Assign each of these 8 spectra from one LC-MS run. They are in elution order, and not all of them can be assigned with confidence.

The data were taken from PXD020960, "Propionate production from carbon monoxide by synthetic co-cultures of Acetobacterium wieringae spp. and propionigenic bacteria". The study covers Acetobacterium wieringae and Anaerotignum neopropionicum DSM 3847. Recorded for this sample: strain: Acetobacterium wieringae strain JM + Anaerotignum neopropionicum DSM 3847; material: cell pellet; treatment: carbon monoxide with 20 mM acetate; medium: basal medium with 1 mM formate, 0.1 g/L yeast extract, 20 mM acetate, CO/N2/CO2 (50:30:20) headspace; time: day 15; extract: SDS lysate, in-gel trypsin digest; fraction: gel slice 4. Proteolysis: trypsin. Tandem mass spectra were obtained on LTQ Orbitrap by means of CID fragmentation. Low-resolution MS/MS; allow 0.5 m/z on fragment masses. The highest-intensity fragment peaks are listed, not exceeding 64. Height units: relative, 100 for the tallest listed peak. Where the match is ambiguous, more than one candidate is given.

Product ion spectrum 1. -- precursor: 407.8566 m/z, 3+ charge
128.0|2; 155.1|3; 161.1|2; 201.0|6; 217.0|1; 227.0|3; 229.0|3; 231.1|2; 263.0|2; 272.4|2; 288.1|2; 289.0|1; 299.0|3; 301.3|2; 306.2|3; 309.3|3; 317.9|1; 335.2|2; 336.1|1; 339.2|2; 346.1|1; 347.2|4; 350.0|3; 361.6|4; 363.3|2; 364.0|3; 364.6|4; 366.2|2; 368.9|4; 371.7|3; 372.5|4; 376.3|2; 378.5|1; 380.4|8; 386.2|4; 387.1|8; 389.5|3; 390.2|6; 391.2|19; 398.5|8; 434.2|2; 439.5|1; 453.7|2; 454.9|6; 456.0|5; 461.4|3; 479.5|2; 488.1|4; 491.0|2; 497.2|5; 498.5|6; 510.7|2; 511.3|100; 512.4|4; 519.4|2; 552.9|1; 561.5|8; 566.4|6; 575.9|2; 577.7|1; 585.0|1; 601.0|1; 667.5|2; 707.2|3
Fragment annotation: none made
Top hit: unidentified

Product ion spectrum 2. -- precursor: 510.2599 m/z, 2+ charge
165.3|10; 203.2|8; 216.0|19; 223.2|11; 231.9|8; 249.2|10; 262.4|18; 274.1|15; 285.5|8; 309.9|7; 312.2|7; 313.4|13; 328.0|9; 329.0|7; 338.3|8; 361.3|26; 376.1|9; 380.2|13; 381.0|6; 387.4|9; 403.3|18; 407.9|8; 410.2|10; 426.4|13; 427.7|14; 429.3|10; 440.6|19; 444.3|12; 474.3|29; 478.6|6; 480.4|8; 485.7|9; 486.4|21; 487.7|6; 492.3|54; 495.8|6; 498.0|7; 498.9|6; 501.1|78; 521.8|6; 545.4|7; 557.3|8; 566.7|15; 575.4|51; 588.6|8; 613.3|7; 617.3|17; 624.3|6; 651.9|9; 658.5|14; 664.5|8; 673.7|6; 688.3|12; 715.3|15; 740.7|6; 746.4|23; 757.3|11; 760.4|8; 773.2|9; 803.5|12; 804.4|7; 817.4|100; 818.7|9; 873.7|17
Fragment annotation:
203.2	b2
274.1	b3
403.3	b4
501.1	precursor-H2O++
617.3	y5
746.4	y6
817.4	y7
Top hit: AMAEIEVEK (65%)

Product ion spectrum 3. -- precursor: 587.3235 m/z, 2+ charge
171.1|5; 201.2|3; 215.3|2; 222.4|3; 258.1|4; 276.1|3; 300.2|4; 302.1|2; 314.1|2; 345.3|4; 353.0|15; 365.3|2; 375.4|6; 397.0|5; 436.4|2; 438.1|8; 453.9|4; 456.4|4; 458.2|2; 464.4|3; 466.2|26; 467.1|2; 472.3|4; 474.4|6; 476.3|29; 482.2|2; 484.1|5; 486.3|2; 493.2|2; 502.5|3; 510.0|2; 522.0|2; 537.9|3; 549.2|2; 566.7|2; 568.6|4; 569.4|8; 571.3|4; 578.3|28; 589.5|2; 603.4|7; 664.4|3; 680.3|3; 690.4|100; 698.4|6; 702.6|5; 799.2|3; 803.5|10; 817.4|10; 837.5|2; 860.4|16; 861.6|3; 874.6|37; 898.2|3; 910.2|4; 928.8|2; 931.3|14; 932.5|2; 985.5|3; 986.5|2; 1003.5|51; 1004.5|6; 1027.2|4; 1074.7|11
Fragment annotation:
171.1	b2
276.1	y2
300.2	b3
375.4	y3
438.1	y8++
458.2	y4-H2O
472.3	b5
476.3	y4
537.9	y10++
578.3	precursor-H2O++
589.5	y5
680.3	b7-H2O
698.4	b7
817.4	y7
874.6	y8
985.5	y9-H2O
1003.5	y9
1004.5	y9 13C
1074.7	y10
Top hit: VAEGDIITVEK (99%)
PTMs: none
Residues whose order the peaks leave open: E10-K11

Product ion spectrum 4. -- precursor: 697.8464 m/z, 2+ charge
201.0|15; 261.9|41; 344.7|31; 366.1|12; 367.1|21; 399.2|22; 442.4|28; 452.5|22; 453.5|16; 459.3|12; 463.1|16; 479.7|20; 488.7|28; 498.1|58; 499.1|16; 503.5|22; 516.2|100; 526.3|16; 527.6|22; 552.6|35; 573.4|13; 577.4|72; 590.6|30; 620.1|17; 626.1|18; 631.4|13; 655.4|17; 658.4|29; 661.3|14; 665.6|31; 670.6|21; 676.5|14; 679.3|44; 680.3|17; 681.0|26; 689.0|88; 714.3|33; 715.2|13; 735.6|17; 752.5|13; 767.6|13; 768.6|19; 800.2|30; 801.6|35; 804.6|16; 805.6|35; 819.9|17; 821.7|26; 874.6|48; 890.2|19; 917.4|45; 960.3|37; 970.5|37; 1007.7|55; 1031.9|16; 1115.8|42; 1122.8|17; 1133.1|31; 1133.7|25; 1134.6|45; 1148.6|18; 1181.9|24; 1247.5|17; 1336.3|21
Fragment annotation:
261.9	y2 or b2
459.3	y8++
689.0	precursor-H2O++
800.2	b7-H2O
917.4	y8
1133.1	y10 or b10
1247.5	y11
Top hit: FNSEIQVSVEDK (80%)

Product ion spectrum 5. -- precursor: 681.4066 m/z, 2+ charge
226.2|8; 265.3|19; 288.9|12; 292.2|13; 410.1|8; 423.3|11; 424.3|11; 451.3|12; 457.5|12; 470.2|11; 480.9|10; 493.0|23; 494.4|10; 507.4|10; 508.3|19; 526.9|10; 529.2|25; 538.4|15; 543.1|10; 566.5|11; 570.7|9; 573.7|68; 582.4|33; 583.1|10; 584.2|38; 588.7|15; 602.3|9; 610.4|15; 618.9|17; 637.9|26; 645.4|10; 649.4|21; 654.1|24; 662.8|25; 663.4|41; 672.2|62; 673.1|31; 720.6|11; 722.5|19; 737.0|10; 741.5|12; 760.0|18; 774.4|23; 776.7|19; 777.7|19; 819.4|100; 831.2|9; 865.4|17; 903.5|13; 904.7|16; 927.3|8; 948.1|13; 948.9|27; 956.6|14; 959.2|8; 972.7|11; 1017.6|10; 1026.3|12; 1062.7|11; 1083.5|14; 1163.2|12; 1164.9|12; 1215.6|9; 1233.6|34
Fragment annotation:
292.2	y2-H2O
423.3	y3
543.1	b5
582.4	y10++
672.2	precursor-H2O++
722.5	y6
819.4	y7
1062.7	y9
1215.6	b11
Top hit: VVTDKPLSVLYK (95%)
PTMs: none
Residues whose order the peaks leave open: D4-K5, L7-V9, L10-Y11

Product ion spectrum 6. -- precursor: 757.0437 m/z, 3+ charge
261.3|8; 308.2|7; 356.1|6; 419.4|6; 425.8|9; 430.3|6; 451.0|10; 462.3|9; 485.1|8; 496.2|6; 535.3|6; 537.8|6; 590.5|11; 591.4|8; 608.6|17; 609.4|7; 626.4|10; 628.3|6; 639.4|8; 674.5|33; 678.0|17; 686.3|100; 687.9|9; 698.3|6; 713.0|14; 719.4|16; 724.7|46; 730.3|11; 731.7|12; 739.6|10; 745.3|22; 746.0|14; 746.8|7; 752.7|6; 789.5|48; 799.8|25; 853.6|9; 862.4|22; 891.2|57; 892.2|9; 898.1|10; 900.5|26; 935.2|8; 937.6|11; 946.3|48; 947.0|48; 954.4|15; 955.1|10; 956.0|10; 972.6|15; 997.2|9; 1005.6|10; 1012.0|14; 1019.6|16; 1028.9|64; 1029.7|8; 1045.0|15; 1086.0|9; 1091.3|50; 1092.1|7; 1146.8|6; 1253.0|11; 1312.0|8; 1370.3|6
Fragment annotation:
451.0	y8++
674.5	y6
686.3	y18+++
687.9	y12++
731.7	y13++
853.6	b15-H2O++ or y15-H2O++
862.4	y15++ or b15++
891.2	y16++ or b16++
900.5	y8
955.1	b17++ or y17++
1005.6	b18++
1019.6	y18-H2O++
1028.9	y18++
1086.0	y19++
1146.8	y10
Top hit: VNM(ox)QGFDSLDFVPEKGQTIK (98%)
PTMs: oxidation on M3
Residues whose order the peaks leave open: M3-D7, L9-D10, F11-V12, P13-E14, K15-T18, I19-K20

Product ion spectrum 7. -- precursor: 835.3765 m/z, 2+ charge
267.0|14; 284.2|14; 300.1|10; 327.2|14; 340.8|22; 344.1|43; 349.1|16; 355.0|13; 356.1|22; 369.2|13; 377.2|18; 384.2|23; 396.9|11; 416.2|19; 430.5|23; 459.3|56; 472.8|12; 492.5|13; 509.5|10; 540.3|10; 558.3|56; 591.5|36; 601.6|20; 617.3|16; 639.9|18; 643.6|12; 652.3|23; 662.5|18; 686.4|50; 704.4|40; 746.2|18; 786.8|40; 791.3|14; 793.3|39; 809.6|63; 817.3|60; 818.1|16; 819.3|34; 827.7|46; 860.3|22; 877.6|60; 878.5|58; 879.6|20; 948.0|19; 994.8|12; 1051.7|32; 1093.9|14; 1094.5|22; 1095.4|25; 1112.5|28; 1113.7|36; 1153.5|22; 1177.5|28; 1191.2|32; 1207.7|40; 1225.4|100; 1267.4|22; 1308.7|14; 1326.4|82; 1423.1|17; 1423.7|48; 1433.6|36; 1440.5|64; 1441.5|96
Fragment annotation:
344.1	y3
558.3	y5
860.3	b9-H2O
1051.7	y10
1094.5	b11-H2O
1112.5	b11
1225.4	b12
1267.4	y12
1326.4	b13
1440.5	b14
Top hit: GTPFDTSGDSFITNPN (90%)
PTMs: none
Residues whose order the peaks leave open: G1-F4, D5-T6, S7-F11, P15-N16

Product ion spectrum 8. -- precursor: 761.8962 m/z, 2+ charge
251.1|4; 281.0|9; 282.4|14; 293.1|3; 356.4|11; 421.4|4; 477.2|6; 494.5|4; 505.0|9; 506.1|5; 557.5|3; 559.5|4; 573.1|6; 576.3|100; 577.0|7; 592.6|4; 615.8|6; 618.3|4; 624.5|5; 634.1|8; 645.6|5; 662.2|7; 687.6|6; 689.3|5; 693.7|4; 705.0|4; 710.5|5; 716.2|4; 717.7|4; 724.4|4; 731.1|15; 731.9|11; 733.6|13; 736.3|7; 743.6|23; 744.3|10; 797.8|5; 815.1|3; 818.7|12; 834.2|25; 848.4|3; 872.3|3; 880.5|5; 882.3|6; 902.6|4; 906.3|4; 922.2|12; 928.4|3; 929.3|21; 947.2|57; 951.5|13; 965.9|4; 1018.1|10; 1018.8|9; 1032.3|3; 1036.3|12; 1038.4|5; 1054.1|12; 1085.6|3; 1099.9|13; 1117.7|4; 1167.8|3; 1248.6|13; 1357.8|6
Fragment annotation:
293.1	b2
477.2	a4
505.0	b4
576.3	y5
615.8	y11++
634.1	b5
689.3	y6
705.0	b6
834.2	b7
872.3	y8-NH3
929.3	b8-H2O
947.2	b8
1018.1	y9
1248.6	b11
Top hit: EYIVEAELPGFQK (95%)
PTMs: none
Residues whose order the peaks leave open: E1-Y2, I3-V4, P9-F11, Q12-K13